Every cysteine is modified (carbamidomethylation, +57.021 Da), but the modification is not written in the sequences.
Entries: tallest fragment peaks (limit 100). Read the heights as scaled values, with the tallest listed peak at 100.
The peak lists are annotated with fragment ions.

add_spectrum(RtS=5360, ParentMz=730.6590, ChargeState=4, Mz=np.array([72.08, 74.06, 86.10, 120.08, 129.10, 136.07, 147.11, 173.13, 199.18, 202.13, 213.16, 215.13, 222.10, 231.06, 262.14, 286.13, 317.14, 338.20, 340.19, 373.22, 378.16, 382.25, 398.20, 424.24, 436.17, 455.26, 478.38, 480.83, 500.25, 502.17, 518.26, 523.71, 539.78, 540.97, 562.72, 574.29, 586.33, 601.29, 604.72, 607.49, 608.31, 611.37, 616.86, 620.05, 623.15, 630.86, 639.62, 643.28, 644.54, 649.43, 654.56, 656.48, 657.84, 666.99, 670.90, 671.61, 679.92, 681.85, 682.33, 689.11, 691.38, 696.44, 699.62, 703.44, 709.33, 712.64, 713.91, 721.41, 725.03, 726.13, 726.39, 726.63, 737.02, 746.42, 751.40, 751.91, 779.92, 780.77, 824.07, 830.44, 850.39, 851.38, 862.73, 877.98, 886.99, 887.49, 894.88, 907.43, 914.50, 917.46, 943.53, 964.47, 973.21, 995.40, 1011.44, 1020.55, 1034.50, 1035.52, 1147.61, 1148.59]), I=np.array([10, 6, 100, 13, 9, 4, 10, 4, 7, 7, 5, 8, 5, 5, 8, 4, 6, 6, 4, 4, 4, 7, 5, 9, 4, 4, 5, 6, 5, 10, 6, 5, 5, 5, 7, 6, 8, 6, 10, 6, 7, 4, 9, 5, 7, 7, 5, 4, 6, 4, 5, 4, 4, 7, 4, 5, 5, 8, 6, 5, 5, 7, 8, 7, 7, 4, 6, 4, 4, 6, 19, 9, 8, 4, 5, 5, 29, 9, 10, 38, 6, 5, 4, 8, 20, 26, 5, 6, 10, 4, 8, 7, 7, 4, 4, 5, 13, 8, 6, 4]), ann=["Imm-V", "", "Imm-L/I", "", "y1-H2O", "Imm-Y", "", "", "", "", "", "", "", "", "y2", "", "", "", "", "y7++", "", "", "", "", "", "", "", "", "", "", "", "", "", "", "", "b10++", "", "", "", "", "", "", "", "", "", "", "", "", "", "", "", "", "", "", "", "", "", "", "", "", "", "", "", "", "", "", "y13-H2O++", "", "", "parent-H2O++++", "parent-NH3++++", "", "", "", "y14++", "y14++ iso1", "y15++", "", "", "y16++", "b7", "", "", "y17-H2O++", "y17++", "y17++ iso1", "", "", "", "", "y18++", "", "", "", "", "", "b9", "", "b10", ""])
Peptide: KSQYLDDIAILTGGTVVRDEVGLTLDK
Estimated confidence: probable, 90%
Lower-ranked matches: none close
Formula: C128H215N33O44; Theoretical neutral mass: 2918.5601 Da; Bond coverage: 8 of 26; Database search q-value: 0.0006; Protein match: Chaperonin 60 subunit beta 2 (L484_005071, W9RVQ7); Protein positions: 342-368; Stretches of unproven order: K1-D7, I8-A9, G14-E20, V21-L25, D26-K27

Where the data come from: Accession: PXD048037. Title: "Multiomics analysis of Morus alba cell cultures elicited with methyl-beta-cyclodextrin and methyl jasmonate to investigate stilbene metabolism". The sample was prepared from Morus alba. Conditions of this sample: material: suspension culture cells; extract: total protein, phenol extraction, tryptic digest; time: 24 h. Enzyme: trypsin. The spectra come from 6550 iFunnel Q-TOF LC/MS, and fragmentation was by CID.